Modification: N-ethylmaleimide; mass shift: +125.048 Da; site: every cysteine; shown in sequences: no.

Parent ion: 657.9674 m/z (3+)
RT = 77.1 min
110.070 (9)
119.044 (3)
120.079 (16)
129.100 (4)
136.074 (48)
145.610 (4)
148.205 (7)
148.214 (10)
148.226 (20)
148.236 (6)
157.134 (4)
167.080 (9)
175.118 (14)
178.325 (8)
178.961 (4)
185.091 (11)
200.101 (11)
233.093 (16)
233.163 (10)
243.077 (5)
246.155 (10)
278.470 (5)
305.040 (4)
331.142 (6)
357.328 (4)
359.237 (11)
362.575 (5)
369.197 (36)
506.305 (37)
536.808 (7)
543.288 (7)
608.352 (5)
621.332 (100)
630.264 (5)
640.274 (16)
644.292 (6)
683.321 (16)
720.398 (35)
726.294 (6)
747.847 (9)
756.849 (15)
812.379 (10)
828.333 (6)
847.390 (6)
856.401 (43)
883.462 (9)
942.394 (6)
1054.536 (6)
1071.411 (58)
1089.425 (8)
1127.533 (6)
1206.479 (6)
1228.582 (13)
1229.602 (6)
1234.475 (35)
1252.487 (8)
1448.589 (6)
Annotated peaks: 110.070 imm. H; 120.079 imm. F; 136.074 imm. Y; 175.118 y(1); 200.101 internal-AQ; 233.093 a(2); 243.077 b(2)-H2O; 246.155 y(2); 331.142 internal-MAQ; 359.237 y(3); 506.305 y(4); 621.332 y(5); 683.321 y(11)++; 720.398 y(6); 726.294 b(6)-H2O; 747.847 y(12)-H2O++; 756.849 y(12)++; 828.333 b(7)-NH3; 847.390 y(14)-H2O++; 856.401 y(14)++; 883.462 y(7); 1071.411 b(9)-H2O; 1089.425 b(9); 1127.533 y(9); 1228.582 y(10); 1234.475 b(10)-H2O; 1252.487 b(10)
Suggested sequence: EMAQFHTDEYVDFLAR (99%)
Chemical formula: C88H126N22O28S; Precursor mass error: -1.5 ppm; Explained intensity: 70%; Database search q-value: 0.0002; Measured neutral mass: 1970.880 Da; Order not fixed by the main ion series: E1-M2, A3-Q4, D8-E9

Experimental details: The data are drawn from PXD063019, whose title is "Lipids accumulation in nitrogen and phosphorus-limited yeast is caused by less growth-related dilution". Species listed for the study: Yarrowia lipolytica and Rhodotorula toruloides. Conditions of this sample: strain: IFO0880; material: cells; method: label-free data-dependent acquisition, Orbitrap Fusion Lumos. Protein cleavage by trypsin. Fragmentation method: HCD.